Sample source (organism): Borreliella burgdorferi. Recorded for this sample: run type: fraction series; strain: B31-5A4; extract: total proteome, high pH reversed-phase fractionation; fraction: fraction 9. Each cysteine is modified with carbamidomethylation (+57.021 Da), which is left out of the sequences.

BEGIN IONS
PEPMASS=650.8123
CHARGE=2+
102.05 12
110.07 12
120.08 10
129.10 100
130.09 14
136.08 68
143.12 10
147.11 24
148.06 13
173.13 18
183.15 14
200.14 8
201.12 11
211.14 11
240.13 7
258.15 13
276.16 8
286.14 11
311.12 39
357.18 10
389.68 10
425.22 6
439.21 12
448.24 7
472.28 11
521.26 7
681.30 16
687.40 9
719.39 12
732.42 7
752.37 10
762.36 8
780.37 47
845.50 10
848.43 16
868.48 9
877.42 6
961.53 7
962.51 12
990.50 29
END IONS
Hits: unknown
Neutral mass: 1299.610 Da